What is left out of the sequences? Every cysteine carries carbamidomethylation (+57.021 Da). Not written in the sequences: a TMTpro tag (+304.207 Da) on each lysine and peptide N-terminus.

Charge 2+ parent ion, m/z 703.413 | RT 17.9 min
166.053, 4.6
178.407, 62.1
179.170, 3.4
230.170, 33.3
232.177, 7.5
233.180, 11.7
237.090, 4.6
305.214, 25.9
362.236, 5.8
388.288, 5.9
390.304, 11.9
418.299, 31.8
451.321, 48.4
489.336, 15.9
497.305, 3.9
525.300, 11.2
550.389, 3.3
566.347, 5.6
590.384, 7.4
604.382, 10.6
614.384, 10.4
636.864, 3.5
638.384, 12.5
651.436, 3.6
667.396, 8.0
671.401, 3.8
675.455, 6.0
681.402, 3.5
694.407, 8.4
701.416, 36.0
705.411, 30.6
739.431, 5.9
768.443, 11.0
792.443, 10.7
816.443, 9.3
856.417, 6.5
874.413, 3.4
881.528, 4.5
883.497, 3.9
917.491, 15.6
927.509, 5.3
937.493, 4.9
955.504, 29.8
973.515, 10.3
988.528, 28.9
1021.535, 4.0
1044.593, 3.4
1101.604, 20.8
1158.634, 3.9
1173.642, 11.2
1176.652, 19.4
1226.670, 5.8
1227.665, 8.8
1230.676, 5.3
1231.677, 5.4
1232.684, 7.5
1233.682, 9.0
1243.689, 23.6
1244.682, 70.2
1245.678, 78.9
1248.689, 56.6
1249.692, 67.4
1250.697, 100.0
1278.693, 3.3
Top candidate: GYLTTDK (90%)
Theoretical neutral mass: 1404.8110 Da | Source protein: N-acetylglucosamine-1-phosphotransferase subunits alpha/beta (GNPTAB, Q3T906) | Position in protein: 210-216 | Taxon: Homo sapiens
Fragment assignments:
y1 451.32
y2 566.35
y3 667.40
y4 768.44
y5 881.53
y6 1044.59
b1 362.24
b2 525.30
b3 638.38
b4 739.43
b6 955.50
b6-H2O 937.49
a2 497.31
a6 927.51
parent-H2O²⁺ 694.41
tag ion 305.21

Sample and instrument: Sample species: Homo sapiens. Proteolysis: trypsin. Instrument used: Orbitrap Fusion Lumos. Fragmentation used: HCD.